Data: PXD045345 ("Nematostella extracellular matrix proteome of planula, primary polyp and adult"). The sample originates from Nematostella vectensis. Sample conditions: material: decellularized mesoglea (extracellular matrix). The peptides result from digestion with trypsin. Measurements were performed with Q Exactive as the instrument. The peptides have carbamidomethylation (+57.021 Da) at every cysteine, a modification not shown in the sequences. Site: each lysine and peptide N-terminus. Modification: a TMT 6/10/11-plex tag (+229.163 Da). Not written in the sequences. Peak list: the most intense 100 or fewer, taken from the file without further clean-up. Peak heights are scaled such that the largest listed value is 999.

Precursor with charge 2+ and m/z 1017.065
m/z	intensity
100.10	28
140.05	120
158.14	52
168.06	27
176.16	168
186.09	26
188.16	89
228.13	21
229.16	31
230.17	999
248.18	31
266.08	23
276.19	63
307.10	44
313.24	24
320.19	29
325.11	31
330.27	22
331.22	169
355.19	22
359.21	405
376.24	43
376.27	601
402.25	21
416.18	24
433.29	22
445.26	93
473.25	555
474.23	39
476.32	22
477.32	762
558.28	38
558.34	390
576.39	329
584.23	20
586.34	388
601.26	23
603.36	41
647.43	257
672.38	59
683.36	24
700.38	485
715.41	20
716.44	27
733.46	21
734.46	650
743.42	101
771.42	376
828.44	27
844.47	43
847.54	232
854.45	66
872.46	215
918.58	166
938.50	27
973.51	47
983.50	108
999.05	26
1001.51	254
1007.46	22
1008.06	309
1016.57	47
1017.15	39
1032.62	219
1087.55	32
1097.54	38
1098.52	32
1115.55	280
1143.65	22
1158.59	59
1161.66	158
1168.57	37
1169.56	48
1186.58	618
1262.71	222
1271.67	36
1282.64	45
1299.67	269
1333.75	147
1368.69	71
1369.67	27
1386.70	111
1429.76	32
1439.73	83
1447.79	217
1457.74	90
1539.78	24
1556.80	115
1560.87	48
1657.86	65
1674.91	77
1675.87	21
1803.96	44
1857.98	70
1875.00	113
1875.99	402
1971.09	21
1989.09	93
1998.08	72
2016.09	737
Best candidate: ENINATENAISAVTK, probability 0.99
Modified residues: only the fixed ones
Share of listed intensity explained: 80%
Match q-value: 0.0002
Species: Nematostella vectensis
Precursor neutral mass: 2032.115 Da
Residues the ladder does not order: none
Annotation:
230.17	whole tag
477.32	y2
734.46	y5
1186.58	b9
376.27	y1
473.25	b2
700.38	b4
359.21	b1
558.34	a3
586.34	b3
771.42	b5
576.39	y3
1008.06	prec-H2O^2+
1115.55	b8
1299.67	b10
647.43	y4
1001.51	b7
847.54	y6
1262.71	y10
1032.62	y8
1447.79	y12
872.46	b6
331.22	a1
918.58	y7
1161.66	y9
1333.75	y11
1556.80	b13
1386.70	b11
983.50	b7-H2O
743.42	a5
445.26	a2
1457.74	b12
1439.73	b12-H2O
1674.91	y14
1368.69	b11-H2O
854.45	b6-H2O
1657.86	b14
1158.59	a9
672.38	a4
1169.56	b9-NH3
1560.87	y13
973.51	a7
1282.64	b10-NH3
844.47	a6
1097.54	b8-H2O
1168.57	b9-H2O
1271.67	a10
1087.55	a8
1098.52	b8-NH3
1369.67	b11-NH3
716.44	y5-H2O
186.09	int(NA)
416.18	int(NATE)
683.36	b4-NH3
1539.78	b13-NH3
1143.65	y9-H2O
228.13	int(NI)